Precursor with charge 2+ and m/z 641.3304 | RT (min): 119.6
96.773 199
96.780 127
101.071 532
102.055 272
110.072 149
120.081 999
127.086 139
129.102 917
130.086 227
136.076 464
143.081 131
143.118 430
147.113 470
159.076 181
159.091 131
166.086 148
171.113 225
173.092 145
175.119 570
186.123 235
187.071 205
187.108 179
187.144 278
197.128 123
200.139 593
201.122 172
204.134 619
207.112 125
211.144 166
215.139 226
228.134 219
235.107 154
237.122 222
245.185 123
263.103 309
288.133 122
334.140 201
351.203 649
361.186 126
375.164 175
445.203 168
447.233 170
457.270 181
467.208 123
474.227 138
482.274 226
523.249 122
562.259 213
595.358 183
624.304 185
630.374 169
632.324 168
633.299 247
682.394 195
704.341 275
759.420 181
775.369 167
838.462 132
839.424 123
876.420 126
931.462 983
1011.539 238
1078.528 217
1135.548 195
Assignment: [+57.0215]-RFLGVEGDFGK (prob. 40%)
Precursor neutral mass: 1280.646 Da
Fragment assignments:
mz,ion
147.11,y1
204.13,y2
351.20,y3
523.25,y5
630.37,b5
759.42,b6
931.46,b8
1078.53,b9
1135.55,b10
129.10,y1-H2O
130.09,y1-NH3
186.12,y2-H2O
187.11,y2-NH3
632.32,precursor-H2O(2+)
102.06,imm E
120.08,imm F

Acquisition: Protein cleavage by trypsin. Spectra were recorded on Q Exactive using HCD fragmentation.